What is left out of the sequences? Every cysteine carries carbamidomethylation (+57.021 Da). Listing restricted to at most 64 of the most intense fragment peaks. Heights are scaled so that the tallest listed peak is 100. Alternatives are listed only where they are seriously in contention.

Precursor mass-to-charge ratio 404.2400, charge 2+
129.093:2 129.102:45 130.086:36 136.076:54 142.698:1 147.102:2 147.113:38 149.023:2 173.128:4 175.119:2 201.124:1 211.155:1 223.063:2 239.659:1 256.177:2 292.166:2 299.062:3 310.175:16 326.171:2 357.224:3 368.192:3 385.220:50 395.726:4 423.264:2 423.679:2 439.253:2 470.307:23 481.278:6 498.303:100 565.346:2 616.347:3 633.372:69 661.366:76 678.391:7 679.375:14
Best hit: ANAKIYK
Certainty: 0.60
Lower-ranked matches: other, 0.40
Precursor neutral mass: 806.465 Da
Fragment assignments: [(129.102, "y1-H2O"), (130.086, "y1-NH3"), (136.076, "imm Y"), (147.113, "y1"), (292.166, "y2-H2O"), (310.175, "y2"), (357.224, "a4"), (368.192, "b4-NH3"), (385.220, "b4"), (395.726, "prec-NH3(2+)"), (423.264, "y3"), (470.307, "a5"), (481.278, "b5-NH3"), (498.303, "b5"), (633.372, "a6"), (661.366, "b6")]

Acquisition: Origin (species): Mus musculus. Digested with trypsin. Acquisition details: instrument Q Exactive, fragmentation HCD.